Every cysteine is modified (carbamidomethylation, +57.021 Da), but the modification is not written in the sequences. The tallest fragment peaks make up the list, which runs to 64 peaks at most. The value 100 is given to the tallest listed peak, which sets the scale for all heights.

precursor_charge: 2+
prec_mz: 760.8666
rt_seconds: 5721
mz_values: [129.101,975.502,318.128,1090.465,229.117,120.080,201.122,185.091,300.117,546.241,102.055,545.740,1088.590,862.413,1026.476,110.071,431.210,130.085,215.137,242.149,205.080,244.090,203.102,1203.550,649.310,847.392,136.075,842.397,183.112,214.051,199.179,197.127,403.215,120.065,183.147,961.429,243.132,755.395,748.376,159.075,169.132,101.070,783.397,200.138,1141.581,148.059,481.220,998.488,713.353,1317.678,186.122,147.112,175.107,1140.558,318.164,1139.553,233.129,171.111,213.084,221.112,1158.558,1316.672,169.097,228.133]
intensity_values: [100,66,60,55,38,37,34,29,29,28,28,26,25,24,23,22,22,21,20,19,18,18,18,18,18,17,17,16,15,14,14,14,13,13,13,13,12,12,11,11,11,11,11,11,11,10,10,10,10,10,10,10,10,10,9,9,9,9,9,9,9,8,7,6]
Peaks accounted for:
immonium E 102.055
b2-CH4SO 185.091
y2 205.080
y3 318.164
b8 2+ 481.220
b9 2+ 545.740
b9 2+ isotope 546.241
b7-CH4SO 783.397
b7 847.392
b8 961.429
b9-CH4SO 1026.476
b9 1090.465
b10-CH4SO 1139.553
b10-CH4SO isotope 1140.558
b10 1203.550
Best hit: TM[+15.9949]EERLANEILDA, likely

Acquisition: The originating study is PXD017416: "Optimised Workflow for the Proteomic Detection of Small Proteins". Sample organism: Bacillus subtilis subsp. subtilis str. 168. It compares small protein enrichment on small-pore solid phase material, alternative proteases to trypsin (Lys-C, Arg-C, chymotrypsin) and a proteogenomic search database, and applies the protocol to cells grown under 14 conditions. Sample conditions: strain: 168 trp+; material: cells (intracellular proteins); extract: Lys-C digest; method: Q Exactive, HCD. Digestion was done with trypsin. The technique used to fragment the peptides was HCD.